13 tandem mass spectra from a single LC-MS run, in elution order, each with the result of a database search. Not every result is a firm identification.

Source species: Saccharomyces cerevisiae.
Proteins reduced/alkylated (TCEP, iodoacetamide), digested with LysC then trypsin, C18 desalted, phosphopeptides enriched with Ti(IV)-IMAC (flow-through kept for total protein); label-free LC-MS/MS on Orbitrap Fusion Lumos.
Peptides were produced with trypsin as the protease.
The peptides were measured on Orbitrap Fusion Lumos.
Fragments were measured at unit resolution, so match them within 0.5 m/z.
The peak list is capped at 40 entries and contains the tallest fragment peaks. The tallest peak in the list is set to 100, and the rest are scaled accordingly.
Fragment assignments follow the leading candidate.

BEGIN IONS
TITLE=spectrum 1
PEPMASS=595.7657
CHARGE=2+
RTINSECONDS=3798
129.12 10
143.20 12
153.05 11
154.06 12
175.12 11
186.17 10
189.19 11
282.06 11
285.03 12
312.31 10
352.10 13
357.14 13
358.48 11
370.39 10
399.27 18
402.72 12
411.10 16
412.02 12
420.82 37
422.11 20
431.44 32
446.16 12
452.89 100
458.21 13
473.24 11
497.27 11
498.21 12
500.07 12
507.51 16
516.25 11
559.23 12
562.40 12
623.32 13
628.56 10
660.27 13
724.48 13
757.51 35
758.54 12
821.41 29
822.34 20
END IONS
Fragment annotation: 175.12 y1; 623.32 y5; 312.31 y5^2+; 724.48 y6; 821.41 y7; 189.19 b2; 357.14 y3-H2O; 452.89 y8-H3PO4^2+; 352.10 b3-H2O
Proposed peptide: TST[Phospho]PTTM[Oxidation]LSR, probable
Chemical formula: C44H80N13O21PS
Calculated mass: 1189.5050 Da
Mass error: +9.9 ppm
Share of listed intensity explained: 32%

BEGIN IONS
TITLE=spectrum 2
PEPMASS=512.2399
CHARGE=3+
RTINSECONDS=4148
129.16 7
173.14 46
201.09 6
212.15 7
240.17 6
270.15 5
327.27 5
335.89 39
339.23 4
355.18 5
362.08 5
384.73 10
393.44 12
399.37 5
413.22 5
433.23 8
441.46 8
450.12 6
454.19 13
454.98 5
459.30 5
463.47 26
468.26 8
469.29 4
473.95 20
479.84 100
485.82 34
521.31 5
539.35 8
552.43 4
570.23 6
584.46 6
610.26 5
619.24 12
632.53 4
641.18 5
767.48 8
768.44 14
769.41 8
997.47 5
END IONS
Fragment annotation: 362.08 y3; 433.23 y4; 570.23 y5; 768.44 y7; 384.73 y7^2+; 441.46 y8^2+; 997.47 y9; 584.46 y11^2+; 201.09 b2; 129.16 y1-H2O; 619.24 y12-H3PO4^2+; 270.15 b3-H3PO4; 173.14 a2; 479.84 precursor-H3PO4^3+; 769.41 y7 M+1
Proposed peptide: SLS[Phospho]GIDNPTHATNK, probable; alternatively S[Phospho]LSGIDNPTHATNK, unlikely
The doubt is over which residue is modified.
Chemical formula: C60H100N19O26P
Calculated mass: 1533.6825 Da
Mass error: +10.0 ppm
Share of listed intensity explained: 50%

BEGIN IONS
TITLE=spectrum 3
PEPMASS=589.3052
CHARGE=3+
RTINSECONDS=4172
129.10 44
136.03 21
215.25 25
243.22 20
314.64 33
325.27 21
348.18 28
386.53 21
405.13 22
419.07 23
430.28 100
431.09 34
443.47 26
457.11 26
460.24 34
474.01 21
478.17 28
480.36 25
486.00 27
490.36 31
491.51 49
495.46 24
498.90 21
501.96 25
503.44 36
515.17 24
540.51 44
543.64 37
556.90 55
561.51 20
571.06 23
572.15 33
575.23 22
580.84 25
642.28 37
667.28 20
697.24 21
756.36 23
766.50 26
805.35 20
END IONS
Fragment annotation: 314.64 y6^2+; 642.28 b6; 756.36 b7; 697.24 y7-H3PO4; 430.28 y4 or b4; 556.90 precursor-H3PO4^3+
Proposed peptide: KLSTIVNQSS[Phospho]PTPASR, possible; alternatively KLSTIVNQSSPT[Phospho]PASR, unlikely; alternatively KLSTIVNQS[Phospho]SPTPASR, unlikely
The doubt is over which residue is modified.

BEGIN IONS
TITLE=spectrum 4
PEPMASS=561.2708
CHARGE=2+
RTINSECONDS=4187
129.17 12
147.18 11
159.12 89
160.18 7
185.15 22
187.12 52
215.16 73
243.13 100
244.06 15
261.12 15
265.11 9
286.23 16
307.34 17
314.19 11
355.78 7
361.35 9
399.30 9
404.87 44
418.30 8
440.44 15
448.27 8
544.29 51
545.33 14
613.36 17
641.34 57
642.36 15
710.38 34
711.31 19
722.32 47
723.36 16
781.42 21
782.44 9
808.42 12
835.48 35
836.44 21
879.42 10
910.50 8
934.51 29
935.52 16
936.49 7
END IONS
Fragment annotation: 147.18 y1; 261.12 y2; 544.29 y5; 808.42 y7; 404.87 y7^2+; 879.42 y8; 440.44 y8^2+; 243.13 b2; 314.19 b3; 129.17 y1-H2O; 613.36 y6-H3PO4; 307.34 y6-H3PO4^2+; 710.38 y7-H3PO4; 355.78 y7-H3PO4^2+; 781.42 y8-H3PO4; 910.50 y9-H3PO4; 215.16 a2; 286.23 a3; 545.33 y5 M+1; 782.44 y8-H3PO4 M+1
Proposed peptide: IEAPS[Phospho]PSVNK, confident
Chemical formula: C45H77N12O19P
Calculated mass: 1120.5166 Da
Mass error: +9.3 ppm
Share of listed intensity explained: 50%

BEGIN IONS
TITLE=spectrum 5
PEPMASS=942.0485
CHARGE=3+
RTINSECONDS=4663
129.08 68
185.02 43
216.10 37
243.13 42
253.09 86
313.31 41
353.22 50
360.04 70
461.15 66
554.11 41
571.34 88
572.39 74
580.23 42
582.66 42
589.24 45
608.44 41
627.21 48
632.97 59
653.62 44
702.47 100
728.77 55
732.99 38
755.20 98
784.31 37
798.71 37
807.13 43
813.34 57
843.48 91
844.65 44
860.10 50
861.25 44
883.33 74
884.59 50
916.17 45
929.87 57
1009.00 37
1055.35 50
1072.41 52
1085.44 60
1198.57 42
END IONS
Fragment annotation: 461.15 y4; 589.24 y5; 702.47 y6; 1072.41 y9; 253.09 b2; 755.20 b6; 883.33 b7; 129.08 y1-H2O
Proposed peptide: DHDEEEQEAT[Phospho]DEDENQQIQLNSK, confident
Chemical formula: C108H167N32O55P
Calculated mass: 2823.0992 Da
Mass error: +8.7 ppm
Share of listed intensity explained: 27%

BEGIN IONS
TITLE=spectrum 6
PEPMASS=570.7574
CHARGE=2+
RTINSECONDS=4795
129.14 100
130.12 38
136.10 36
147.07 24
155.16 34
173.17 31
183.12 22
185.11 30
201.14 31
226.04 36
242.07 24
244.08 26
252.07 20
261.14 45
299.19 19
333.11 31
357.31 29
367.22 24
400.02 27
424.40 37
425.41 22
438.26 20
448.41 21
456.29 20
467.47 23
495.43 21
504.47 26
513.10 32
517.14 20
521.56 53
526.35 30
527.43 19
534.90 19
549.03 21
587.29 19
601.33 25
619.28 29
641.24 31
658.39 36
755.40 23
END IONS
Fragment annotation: 147.07 y1; 261.14 y2; 424.40 y3; 587.29 y4; 658.39 y5; 201.14 b2; 129.14 y1-H2O; 244.08 y2-NH3; 183.12 b2-H2O; 456.29 b5-H3PO4; 619.28 b6-H3PO4; 173.17 a2; 521.56 precursor-H3PO4^2+; 136.10 immonium Y
Proposed peptide: SLT[Phospho]TAYYNK, possible; alternatively S[Phospho]LTTAYYNK, unlikely; alternatively SLTT[Phospho]AYYNK, unlikely
The doubt is over which residue is modified.

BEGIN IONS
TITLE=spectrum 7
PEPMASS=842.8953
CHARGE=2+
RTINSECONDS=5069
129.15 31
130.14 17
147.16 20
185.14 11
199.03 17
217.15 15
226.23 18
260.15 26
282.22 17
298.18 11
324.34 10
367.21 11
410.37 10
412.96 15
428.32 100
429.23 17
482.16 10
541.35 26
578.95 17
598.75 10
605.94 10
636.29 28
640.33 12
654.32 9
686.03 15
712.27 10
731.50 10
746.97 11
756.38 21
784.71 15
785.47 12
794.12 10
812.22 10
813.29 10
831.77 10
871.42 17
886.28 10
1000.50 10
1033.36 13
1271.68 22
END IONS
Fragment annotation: 147.16 y1; 260.15 y2; 428.32 y4; 541.35 y5; 756.38 y7; 871.42 y8; 1000.50 y9; 217.15 b2; 129.15 y1-H2O; 410.37 y4-H2O; 578.95 y11-H3PO4^2+; 1271.68 y12-H3PO4; 636.29 y12-H3PO4^2+; 199.03 b2-H2O; 298.18 b3-H2O; 412.96 b4-H2O; 794.12 precursor-H3PO4^2+; 429.23 y4 M+1
Proposed peptide: ESVDS[Phospho]SEDSKLPALK, possible; alternatively ESVDSS[Phospho]EDSKLPALK, possible
The doubt is over which residue is modified.

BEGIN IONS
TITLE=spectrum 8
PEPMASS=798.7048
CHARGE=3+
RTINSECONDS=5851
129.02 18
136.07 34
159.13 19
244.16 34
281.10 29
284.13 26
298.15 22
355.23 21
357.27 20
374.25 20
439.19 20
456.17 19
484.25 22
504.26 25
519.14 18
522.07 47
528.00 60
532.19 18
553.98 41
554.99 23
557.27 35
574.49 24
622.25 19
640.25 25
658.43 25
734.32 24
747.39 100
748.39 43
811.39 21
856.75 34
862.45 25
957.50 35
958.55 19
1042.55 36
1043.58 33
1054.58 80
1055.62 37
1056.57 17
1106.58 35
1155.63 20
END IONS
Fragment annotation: 244.16 y2; 747.39 y7; 374.25 y7^2+; 957.50 y9; 1054.58 y10; 528.00 y10^2+; 1155.63 y11; 856.75 y17^2+; 129.02 y1-H2O; 298.15 b3-H3PO4; 484.25 b4-H3PO4; 622.25 b12-H3PO4^2+; 159.13 immonium W; 748.39 y7 M+1; 958.55 y9 M+1; 1055.62 y10 M+1
Proposed peptide: S[Phospho]NNWTPGEASDTPPLPPHATPK, likely; alternatively SNNWT[Phospho]PGEASDTPPLPPHATPK, unlikely
The doubt is over which residue is modified.

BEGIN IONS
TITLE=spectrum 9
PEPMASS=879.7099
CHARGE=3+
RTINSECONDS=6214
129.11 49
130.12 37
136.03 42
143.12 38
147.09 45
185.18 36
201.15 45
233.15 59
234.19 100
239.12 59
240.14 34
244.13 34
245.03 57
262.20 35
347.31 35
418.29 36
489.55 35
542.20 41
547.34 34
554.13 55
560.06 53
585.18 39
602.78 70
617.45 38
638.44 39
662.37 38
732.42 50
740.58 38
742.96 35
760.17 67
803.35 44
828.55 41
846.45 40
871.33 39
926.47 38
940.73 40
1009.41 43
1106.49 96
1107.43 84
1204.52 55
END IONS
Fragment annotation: 147.09 y1; 234.19 y2; 347.31 y3; 418.29 y4; 547.34 y5; 662.37 y6; 1204.52 y10; 617.45 b12^2+; 129.11 y1-H2O; 1009.41 y9-H3PO4; 1106.49 y10-H3PO4; 143.12 a2; 136.03 immonium Y
Proposed peptide: VASMNSASLQDEAEPYDS[Phospho]DEAISK, probable
Chemical formula: C105H166N27O48PS
Calculated mass: 2636.0837 Da
Mass error: +9.2 ppm
Share of listed intensity explained: 34%

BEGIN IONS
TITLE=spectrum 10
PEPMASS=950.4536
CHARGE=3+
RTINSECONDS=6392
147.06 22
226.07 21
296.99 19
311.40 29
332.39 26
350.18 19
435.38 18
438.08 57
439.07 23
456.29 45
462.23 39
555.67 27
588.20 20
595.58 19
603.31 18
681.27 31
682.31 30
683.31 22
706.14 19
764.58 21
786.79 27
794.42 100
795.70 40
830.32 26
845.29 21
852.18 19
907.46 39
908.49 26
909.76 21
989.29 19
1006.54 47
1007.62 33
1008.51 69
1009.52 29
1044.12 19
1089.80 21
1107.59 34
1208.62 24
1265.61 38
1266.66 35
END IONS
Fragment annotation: 147.06 y1; 462.23 y4; 1008.51 y9; 1107.59 y10; 1208.62 y11; 1265.61 y12; 795.70 y15^2+; 456.29 b5; 681.27 b8; 794.42 b9; 907.46 b10; 1006.54 b11; 908.49 b10 M+1; 1007.62 b11 M+1; 1009.52 y9 M+1; 1266.66 y12 M+1
Proposed peptide: SGHSSPGAIIVSS[Phospho]PNLGTVNTSEDSLDK, probable; alternatively SGHSSPGAIIVS[Phospho]SPNLGTVNTSEDSLDK, unlikely
The doubt is over which residue is modified.
Chemical formula: C115H190N33O49P
Calculated mass: 2848.3128 Da
Mass error: +9.2 ppm
Share of listed intensity explained: 54%

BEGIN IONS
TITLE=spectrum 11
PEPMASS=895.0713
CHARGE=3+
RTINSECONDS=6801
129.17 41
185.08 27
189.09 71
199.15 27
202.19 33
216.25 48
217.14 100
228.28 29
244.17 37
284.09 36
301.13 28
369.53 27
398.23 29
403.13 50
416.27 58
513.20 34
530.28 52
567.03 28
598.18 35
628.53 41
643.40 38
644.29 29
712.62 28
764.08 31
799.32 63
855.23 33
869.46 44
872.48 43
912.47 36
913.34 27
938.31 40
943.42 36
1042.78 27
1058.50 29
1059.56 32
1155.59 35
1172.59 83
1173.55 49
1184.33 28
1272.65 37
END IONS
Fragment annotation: 628.53 y5; 855.23 y7; 217.14 b2; 403.13 b4; 129.17 y1-H2O; 216.25 y2-H3PO4; 416.27 y4-H3PO4; 530.28 y5-H3PO4; 643.40 y6-H3PO4; 872.48 y8-H3PO4; 1058.50 y10-H3PO4; 1172.59 y11-H3PO4; 199.15 b2-H2O; 189.09 a2; 799.32 b8 or y14^2+; 1173.55 y11-H3PO4 M+1
Proposed peptide: SEADPEGLSNSNIVNDADNINSIS[Phospho]K, likely; alternatively SEADPEGLSNSNIVNDADNINS[Phospho]ISK, unlikely
The doubt is over which residue is modified.

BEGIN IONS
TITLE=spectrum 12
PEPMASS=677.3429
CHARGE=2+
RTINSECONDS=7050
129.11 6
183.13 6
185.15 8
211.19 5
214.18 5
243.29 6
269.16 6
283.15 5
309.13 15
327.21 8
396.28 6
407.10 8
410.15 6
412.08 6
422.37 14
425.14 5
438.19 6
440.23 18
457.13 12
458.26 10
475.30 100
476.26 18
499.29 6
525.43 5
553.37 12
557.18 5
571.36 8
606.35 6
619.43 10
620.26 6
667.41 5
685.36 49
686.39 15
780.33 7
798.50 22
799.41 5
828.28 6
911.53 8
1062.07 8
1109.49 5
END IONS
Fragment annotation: 475.30 y5; 685.36 y7; 798.50 y8; 911.53 y9; 269.16 b2; 129.11 y1-H2O; 457.13 y5-H2O; 667.41 y7-H2O; 780.33 y8-H2O; 425.14 b4-H2O; 1109.49 b12-H3PO4; 476.26 y5 M+1; 686.39 y7 M+1; 799.41 y8 M+1
Proposed peptide: S[Phospho]TSSLLPLPGSSK, possible; alternatively STSS[Phospho]LLPLPGSSK, unlikely; alternatively ST[Phospho]SSLLPLPGSSK, unlikely
The doubt is over which residue is modified.

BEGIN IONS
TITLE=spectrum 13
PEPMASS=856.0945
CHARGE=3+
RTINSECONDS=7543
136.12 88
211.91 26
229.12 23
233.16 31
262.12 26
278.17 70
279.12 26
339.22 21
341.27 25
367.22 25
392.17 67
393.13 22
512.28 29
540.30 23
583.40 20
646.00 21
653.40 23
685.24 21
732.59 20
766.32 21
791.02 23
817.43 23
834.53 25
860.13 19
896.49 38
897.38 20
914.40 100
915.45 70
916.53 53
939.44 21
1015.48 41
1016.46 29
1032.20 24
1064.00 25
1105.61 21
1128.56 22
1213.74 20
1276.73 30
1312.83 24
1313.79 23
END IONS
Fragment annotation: 262.12 y2; 512.28 y4; 583.40 y5; 817.43 y7; 914.40 y8; 1015.48 y9; 1128.56 y10; 1312.83 y12; 278.17 b2; 392.17 b3; 896.49 y8-H2O; 136.12 immonium Y; 393.13 b3 M+1; 897.38 y8-H2O M+1; 915.45 y8 M+1; 1016.46 y9 M+1; 1313.79 y12 M+1
Proposed peptide: YNNIINAGLNS[Phospho]PSLTPSFAHLSR, probable; alternatively YNNIINAGLNSPS[Phospho]LTPSFAHLSR, unlikely
The doubt is over which residue is modified.
Chemical formula: C110H173N32O37P
Calculated mass: 2565.2377 Da
Mass error: +9.3 ppm
Share of listed intensity explained: 56%